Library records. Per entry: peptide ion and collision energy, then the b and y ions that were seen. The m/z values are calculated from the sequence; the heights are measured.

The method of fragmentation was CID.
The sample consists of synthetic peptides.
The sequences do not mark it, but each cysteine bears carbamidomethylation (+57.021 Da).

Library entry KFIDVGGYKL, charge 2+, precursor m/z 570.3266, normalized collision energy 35
260.197: 8 [y2+]
269.155: 1 [y5++]
276.171: 7 [b2+]
302.179: 1 [b5++]
359.200: 1 [b7++]
376.203: 2 [y7++]
389.255: 10 [b3+]
423.260: 4 [y3+]
432.745: 1 [y8++]
480.282: 4 [y4+]
504.282: 100 [b4+]
506.279: 3 [y9++]
537.303: 17 [y5+]
603.350: 15 [b5+]
636.372: 40 [y6+]
660.372: 3 [b6+]
717.393: 8 [b7+]
751.398: 19 [y7+]
864.483: 32 [y8+]
880.456: 50 [b8+]
1008.551: 16 [b9+]
1011.551: 56 [y9+]

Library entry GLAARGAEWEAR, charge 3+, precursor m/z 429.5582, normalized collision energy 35
171.113: 12 [b2+]
175.119: 1 [y1+]
188.103: 1 [y3++]
235.148: 1 [b5++]
242.150: 3 [b3+]
246.156: 3 [y2+]
281.143: 4 [y4++]
299.177: 2 [b7++]
313.187: 1 [b4+]
345.664: 1 [y5++]
363.698: 4 [b8++]
375.199: 3 [y3+]
381.182: 1 [y6++]
456.738: 3 [b9++]
469.288: 1 [b5+]
487.744: 2 [y8++]
521.259: 4 [b10++]
523.262: 20 [y9++]
526.310: 1 [b6+]
558.781: 100 [y10++]
561.278: 6 [y4+]
597.347: 1 [b7+]
615.323: 1 [y11++]
690.321: 2 [y5+]
726.389: 2 [b8+]
761.358: 1 [y6+]
818.379: 1 [y7+]
912.469: 1 [b9+]

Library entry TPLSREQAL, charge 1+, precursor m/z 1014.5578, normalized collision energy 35
312.192: 4 [b3+]
399.224: 5 [b4+]
460.240: 1 [y4+]
555.325: 52 [b5+]
616.341: 18 [y5+]
684.367: 50 [b6+]
703.373: 59 [y6+]
812.426: 29 [b7+]
816.457: 87 [y7+]
883.463: 100 [b8+]
913.510: 38 [y8+]

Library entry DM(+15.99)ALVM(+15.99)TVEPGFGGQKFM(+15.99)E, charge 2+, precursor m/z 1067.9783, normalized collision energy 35
334.107: 3 [b3+]
442.164: 4 [y3+]
447.191: 4 [b4+]
546.259: 5 [b5+]
557.255: 1 [y10++]
570.259: 4 [y4+]
671.311: 2 [y12++]
693.295: 7 [b6+]
698.318: 2 [y5+]
755.339: 6 [y6+]
794.342: 7 [b7+]
795.352: 3 [y14++]
812.361: 14 [y7+]
844.887: 3 [y15++]
847.400: 3 [b16++]
893.411: 15 [b8+]
901.429: 4 [y16++]
920.934: 16 [b17++]
936.947: 14 [y17++]
959.429: 6 [y8+]
994.452: 42 [b18++]
1010.465: 45 [y18++]
1016.451: 6 [y9+]
1022.453: 31 [b9+]
1113.503: 100 [y10+]
1119.506: 1 [b10+]
1176.527: 2 [b11+]
1242.546: 42 [y11+]
1323.596: 6 [b12+]
1341.614: 7 [y12+]
1380.617: 2 [b13+]
1437.639: 2 [b14+]
1442.662: 15 [y13+]
1565.697: 4 [b15+]
1589.697: 16 [y14+]
1688.766: 5 [y15+]
1693.792: 5 [b16+]
1801.850: 1 [y16+]
1840.861: 3 [b17+]
1872.887: 1 [y17+]

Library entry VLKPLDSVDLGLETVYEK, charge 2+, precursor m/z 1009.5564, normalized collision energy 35
341.255: 1 [b3+]
438.307: 1 [b4+]
439.219: 5 [y3+]
484.277: 1 [b9++]
526.287: 1 [y9++]
538.287: 1 [y4+]
540.819: 1 [b10++]
551.392: 1 [b5+]
569.329: 1 [b11++]
583.801: 1 [y10++]
625.871: 1 [b12++]
639.335: 6 [y5+]
666.419: 12 [b6+]
676.851: 1 [y12++]
690.393: 1 [b13++]
734.364: 1 [y13++]
753.451: 2 [b7+]
768.377: 5 [y6+]
790.451: 1 [b15++]
839.433: 12 [y15++]
852.519: 5 [b8+]
871.982: 1 [b16++]
881.461: 3 [y7+]
903.480: 41 [y16++]
938.483: 18 [y8+]
960.022: 2 [y17++]
967.546: 15 [b9+]
1051.567: 20 [y9+]
1080.630: 7 [b10+]
1137.651: 2 [b11+]
1166.594: 15 [y10+]
1250.735: 3 [b12+]
1265.662: 7 [y11+]
1352.694: 32 [y12+]
1379.778: 6 [b13+]
1467.721: 9 [y13+]
1480.826: 2 [b14+]
1579.894: 8 [b15+]
1580.805: 3 [y14+]
1677.858: 100 [y15+]
1742.958: 3 [b16+]
1805.953: 1 [y16+]
1872.000: 3 [b17+]

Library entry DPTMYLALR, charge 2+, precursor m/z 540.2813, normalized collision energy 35
175.119: 3 [y1+]
213.087: 6 [b2+]
236.666: 1 [y4++]
288.203: 13 [y2+]
314.135: 16 [b3+]
318.197: 1 [y5++]
359.240: 24 [y3+]
383.718: 1 [y6++]
434.241: 14 [y7++]
445.175: 16 [b4+]
472.324: 28 [y4+]
482.768: 11 [y8++]
608.238: 16 [b5+]
635.388: 100 [y5+]
721.323: 16 [b6+]
766.428: 29 [y6+]
792.360: 13 [b7+]
867.476: 17 [y7+]
905.444: 7 [b8+]
964.528: 1 [y8+]

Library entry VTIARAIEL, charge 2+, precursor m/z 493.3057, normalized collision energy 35
201.123: 17 [b2+]
261.145: 24 [y2+]
271.176: 1 [b5++]
301.187: 1 [y5++]
314.207: 2 [b3+]
363.237: 4 [b7++]
374.229: 5 [y3+]
385.245: 5 [b4+]
393.248: 18 [y7++]
427.758: 80 [b8++]
443.771: 5 [y8++]
445.266: 3 [y4+]
541.346: 8 [b5+]
601.367: 9 [y5+]
612.383: 8 [b6+]
672.404: 21 [y6+]
725.467: 100 [b7+]
785.488: 50 [y7+]
854.509: 46 [b8+]
886.536: 4 [y8+]